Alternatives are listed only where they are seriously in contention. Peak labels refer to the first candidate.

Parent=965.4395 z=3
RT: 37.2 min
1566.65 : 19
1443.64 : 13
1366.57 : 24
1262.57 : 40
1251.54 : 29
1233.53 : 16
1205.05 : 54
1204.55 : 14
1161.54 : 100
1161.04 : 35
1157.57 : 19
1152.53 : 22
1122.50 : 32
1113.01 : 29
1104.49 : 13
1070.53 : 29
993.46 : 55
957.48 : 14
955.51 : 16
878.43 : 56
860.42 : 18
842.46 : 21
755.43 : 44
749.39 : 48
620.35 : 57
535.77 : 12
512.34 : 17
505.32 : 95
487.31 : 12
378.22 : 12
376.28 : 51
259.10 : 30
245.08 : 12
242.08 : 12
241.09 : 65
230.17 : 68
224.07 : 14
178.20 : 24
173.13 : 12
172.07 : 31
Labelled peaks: 376.28 [y1 +K(tmt)]; 505.32 [y2 +E]; 620.35 [y3 +D]; 749.39 [y4 +E]; 878.43 [y5 +E]; 993.46 [y6 +D]; 1122.50 [y7 +E]; 1251.54 [y8 +E]; 1366.57 [y9 +D]; 1566.65 [y11 +AE]; 1161.04 [y16(2+)]; 1204.55 [y17(2+) +S]; 172.07 [b2 +NG]; 259.10 [b3 +S]; 487.31 [y2-18]; 860.42 [y5-18]; 1104.49 [y7-18]; 1233.53 [y8-18]; 1152.53 [y16-17(2+)]; 241.09 [b3-18]; 242.08 [b3-17]; 245.08 [ED internal]; 512.34 [PGK(tmt) internal]; 755.43 [PGK(tmt)QD internal]; 230.17 [intact tag]
Candidates, best first: {"NGSLDSPGK(tmt)QDAEDEEDEEDEK(tmt)": "99%"}
Molecular formula: C111[13C]8H186N28[15N]2O53 | Monoisotopic mass: 2893.2991 Da | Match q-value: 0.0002 | Protein: Nuclear migration protein nudC (Nudc, O35685) | Location: 134-155 | Protein's organism: Mus musculus | Neutral mass: 2893.297 Da | Residues whose order the peaks leave open: N1-G2, L4-D5, P7-D11, A12-E13

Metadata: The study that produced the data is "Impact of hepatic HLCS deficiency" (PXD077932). The sample is from Mus musculus. Recorded for this sample: run type: fraction series; material: liver; genotype: Hlcs floxed; time: 24 h fasted; tmt mix: eGFP-injected control and iCre-injected Hlcs liver knockout; fraction: 19. Peptides were generated by digestion with trypsin. Acquired on Orbitrap Fusion Lumos with HCD.